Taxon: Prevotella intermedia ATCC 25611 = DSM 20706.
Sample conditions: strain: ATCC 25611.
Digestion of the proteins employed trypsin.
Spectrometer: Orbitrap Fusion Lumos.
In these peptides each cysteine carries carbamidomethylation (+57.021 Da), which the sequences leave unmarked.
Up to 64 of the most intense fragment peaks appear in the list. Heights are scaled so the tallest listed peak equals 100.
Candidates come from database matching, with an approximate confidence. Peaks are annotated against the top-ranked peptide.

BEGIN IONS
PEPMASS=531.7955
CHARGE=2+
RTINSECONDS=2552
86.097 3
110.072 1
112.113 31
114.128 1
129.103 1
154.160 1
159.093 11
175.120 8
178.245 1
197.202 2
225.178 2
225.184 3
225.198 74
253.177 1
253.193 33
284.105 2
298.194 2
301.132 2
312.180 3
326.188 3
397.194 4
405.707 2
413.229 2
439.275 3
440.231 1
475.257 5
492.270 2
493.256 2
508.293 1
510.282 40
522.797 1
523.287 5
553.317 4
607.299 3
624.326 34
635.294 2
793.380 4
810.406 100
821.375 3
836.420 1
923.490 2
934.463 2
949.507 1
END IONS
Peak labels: 175.120 (y1); 312.180 (y2); 413.229 (y3); 510.282 (y4); 624.326 (y5); 810.406 (y6); 405.707 (y6(2+)); 923.490 (y7); 253.193 (b2); 439.275 (b3); 553.317 (b4); 492.270 (y4-18); 493.256 (y4-17); 607.299 (y5-17); 793.380 (y6-17); 397.194 (y6-17(2+)); 112.113 (a1); 225.198 (a2); 522.797 (precursor-18(2+)); 523.287 (precursor-17(2+)); 301.132 (internal-WN); 86.097 (immonium L/I); 110.072 (immonium H); 159.093 (immonium W)
Top hit: [Delta:H(2)C(2)]-LLWNPTHR (prob. 0.35)